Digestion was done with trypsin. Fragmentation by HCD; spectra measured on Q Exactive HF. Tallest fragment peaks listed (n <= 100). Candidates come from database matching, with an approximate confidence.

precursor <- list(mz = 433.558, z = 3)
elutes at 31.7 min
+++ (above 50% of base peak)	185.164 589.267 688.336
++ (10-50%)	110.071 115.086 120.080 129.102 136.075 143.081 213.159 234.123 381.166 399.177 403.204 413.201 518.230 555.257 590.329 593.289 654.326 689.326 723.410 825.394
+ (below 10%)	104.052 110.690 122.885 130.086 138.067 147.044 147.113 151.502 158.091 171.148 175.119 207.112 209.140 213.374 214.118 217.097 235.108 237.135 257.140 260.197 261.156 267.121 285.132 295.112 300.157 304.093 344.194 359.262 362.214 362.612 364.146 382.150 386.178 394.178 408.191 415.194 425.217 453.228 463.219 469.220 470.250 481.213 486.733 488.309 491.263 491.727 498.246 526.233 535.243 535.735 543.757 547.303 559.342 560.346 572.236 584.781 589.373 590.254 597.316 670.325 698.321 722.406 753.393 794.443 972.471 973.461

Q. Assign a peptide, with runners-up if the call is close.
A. LVNFHVADNNR
Posterior probability: 99%

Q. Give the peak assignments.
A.
* 185.16 = a2
* 589.27 = y5
* 688.34 = y6
* 110.07 = immonium H
* 413.20 = y7^2
* 403.20 = y3
* 213.16 = b2
* 825.39 = y7
* 399.18 = int(NFH)
* 120.08 = immonium F
* 593.29 = y10^2
* 518.23 = y4
* 237.14 = int(HV)
* 214.12 = int(VN)
* 175.12 = y1
* 209.14 = int(HV-CO)
* 285.13 = int(FH)
* 498.25 = int(VNFH)
* 543.76 = y9^2
* 486.73 = y8^2
* 257.14 = int(FH-CO)
* 535.24 = y9-NH3^2
* 972.47 = y8
* 572.24 = y5-NH3
* 584.78 = y10-NH3^2
* 670.33 = y6-H2O
* 386.18 = y3-NH3
* 158.09 = y1-NH3
Probably co-isolated: IVVFM(+15.99)NK, charge 2, m/z 433.74; its peaks: y1 147.11, y2 261.16, y3 408.19, y4 555.26, y5 654.33, y6 753.39